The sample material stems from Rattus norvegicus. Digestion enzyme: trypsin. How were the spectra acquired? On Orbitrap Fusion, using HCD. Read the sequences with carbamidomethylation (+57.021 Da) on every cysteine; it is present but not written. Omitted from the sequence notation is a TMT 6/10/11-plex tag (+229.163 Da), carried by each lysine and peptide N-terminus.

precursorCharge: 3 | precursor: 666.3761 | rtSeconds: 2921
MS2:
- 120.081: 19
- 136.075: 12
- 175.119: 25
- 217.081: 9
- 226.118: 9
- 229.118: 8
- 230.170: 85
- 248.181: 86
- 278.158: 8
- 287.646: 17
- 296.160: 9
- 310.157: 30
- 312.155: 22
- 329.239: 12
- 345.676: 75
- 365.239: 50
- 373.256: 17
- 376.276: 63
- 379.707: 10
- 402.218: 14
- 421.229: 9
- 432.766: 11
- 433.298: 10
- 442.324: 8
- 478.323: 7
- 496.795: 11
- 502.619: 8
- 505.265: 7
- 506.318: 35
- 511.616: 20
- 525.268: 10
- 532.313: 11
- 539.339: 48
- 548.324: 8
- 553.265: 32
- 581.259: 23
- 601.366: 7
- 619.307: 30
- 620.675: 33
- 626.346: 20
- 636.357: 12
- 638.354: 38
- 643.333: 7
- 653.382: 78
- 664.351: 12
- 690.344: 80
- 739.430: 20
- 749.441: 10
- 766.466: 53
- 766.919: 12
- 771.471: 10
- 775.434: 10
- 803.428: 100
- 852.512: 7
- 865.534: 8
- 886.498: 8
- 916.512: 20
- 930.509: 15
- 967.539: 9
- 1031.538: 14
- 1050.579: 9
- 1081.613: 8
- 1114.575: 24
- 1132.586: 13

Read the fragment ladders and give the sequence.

Neutral precursor mass: 1996.106 Da, from m/z 666.3761 at charge 3+.

The y-ion series, read from the C-terminus, with a start of 19.018 (water plus a proton):
y1 376.276: +357.258 = K(+229.16)
y2 539.339: +163.063 = Y
y3 653.382: +114.043 = N
y4 766.466: +113.084 = L/I
y5 865.534: +99.068 = V
y7 1081.613: +216.079 = possibly D + T, or E + S (order not shown)
Step from the final y ion to the whole peptide (MH+): 915.50 = a gap that this step does not resolve

b ladder as read from the N-terminus, with a proton (1.007) as the base:
b2 505.265: +504.258 = possibly M(+15.99) + Q, after taking off the terminal +229.16 (order not shown)
b3 619.307: +114.042 = N
b4 690.344: +71.037 = A
b5 803.428: +113.084 = L/I
b6 916.512: +113.084 = L/I
b7 1031.538: +115.026 = D
b8 1132.586: +101.048 = T

The steps fix [gap 504.258]NALLDTVLNYK, where a mass stands for residues that they leave open. L stands for leucine or isoleucine, which have the same mass.

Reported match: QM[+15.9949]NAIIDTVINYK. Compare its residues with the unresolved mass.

Gap 504.258 -> [+229.1629]-QM[+15.9949] (504.257)
Its calculated mass is 1996.107 Da, and the precursor gives 1996.106.

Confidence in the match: 99%
Assignments: 136.075 [immonium Y] | 230.170 [whole tag] | 376.276 [y1] | 505.265 [b2] | 539.339 [y2] | 619.307 [b3] | 626.346 [b4-CH4SO] | 636.357 [y3-NH3] | 653.382 [y3] | 690.344 [b4] | 739.430 [b5-CH4SO] | 749.441 [y4-NH3] | 766.466 [y4] | 775.434 [a5] | 803.428 [b5] | 852.512 [b6-CH4SO] | 865.534 [y5] | 916.512 [b6] | 967.539 [b7-CH4SO] | 1031.538 [b7] | 1081.613 [y7] | 1114.575 [b8-H2O] | 1132.586 [b8]